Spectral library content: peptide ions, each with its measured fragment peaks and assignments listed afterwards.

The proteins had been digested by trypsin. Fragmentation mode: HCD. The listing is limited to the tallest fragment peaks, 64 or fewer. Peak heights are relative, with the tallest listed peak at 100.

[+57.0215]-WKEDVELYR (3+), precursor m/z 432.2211
98.097	11	?
98.985	40	?
100.113	8	?
101.072	11	?
102.056	35	immonium E
110.072	16	?
111.118	12	?
115.088	7	?
116.071	7	?
120.081	100	?
129.103	46	?
130.066	7	?
130.087	7	?
132.081	63	?
136.076	49	immonium Y
139.087	8	?
143.082	14	?
143.118	55	?
144.081	61	?
147.113	13	?
158.061	10	?
158.093	10	y1-NH3
167.082	7	?
170.061	42	?
171.092	8	?
173.129	11	?
175.120	70	y1
177.103	10	?
177.114	8	?
183.150	10	?
185.166	12	?
191.085	9	?
197.130	7	?
201.124	8	?
208.954	8	?
210.951	10	?
216.114	48	a1
233.166	40	?
249.161	7	?
261.159	9	?
263.140	14	?
270.160	10	?
271.617	7	?
288.204	11	?
298.156	12	?
301.170	31	?
307.153	10	?
308.641	7	b4^2
321.157	16	y2-NH3
338.183	48	y2
344.180	7	?
415.254	9	?
451.268	59	y3
504.281	13	?
526.275	7	y8^2
539.319	7	?
562.300	18	y4-H2O
580.311	47	y4
601.334	42	?
616.273	9	b4
673.878	7	?
679.378	9	y5
794.407	12	y6
923.449	13	y7
Assignment confidence: 0.85